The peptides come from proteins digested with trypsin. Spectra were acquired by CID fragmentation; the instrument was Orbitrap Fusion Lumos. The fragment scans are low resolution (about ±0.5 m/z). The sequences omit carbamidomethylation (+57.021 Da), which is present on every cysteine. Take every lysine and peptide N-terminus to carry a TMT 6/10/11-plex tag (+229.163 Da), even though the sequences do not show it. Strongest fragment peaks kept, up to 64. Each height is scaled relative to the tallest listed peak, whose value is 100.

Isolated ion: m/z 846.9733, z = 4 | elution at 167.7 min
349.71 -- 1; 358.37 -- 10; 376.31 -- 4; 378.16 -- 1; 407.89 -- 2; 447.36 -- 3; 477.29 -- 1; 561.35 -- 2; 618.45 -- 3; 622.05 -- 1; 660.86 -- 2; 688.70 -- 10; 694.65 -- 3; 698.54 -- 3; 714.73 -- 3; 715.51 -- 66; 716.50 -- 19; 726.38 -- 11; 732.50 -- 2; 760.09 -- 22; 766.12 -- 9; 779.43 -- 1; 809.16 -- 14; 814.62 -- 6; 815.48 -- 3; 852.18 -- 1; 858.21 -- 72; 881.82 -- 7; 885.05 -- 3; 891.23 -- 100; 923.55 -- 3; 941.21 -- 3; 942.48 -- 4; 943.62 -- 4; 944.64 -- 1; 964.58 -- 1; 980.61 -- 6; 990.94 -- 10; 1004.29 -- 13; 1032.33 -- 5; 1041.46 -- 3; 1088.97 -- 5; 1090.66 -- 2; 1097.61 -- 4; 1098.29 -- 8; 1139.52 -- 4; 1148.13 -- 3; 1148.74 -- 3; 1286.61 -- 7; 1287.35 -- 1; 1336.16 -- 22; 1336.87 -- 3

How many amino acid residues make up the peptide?
Peptide length = 27 residues.

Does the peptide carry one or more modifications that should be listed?
No, none.

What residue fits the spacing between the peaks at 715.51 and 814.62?
Gap 99.11: valine (V), residue mass 99.07.

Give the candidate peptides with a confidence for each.
LQHVPGTQPHLDQSIVTITFEVPGNAK [very high]

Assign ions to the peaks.
358.37,y1-H2O or y5(2+)
376.31,y1
407.89,y6(2+)
447.36,y2
618.45,y4
688.70,b17-H2O(3+)
698.54,y5-NH3
715.51,y5
716.50,y5 isotope
726.38,b18-H2O(3+)
760.09,y19-H2O(3+) or b19-H2O(3+)
766.12,y19(3+) or b19(3+)
814.62,y6
815.48,y6 isotope
858.21,b21(3+)
891.23,b22(3+)
941.21,b15(2+)
990.94,b16(2+)
1004.29,b26(3+)
1032.33,b17-H2O(2+)
1041.46,b17(2+)
1097.61,b18(2+)
1336.16,b22(2+)

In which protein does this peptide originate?
Zinc-regulated GTPase metalloprotein activator 1E (ZNG1E, Q5RIA9), residues 260 to 286; it is shared, with other genes numbering 3.

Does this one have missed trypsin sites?
Missed cleavages: none.

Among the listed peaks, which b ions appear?
b15, b16, b17, b18, b21, b22 and b26.

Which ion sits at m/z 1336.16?
m/z 1336.16 represents b22(2+), namely the first 22 residues (LQHVPGTQPHLDQSIVTITFEV), charge 2+.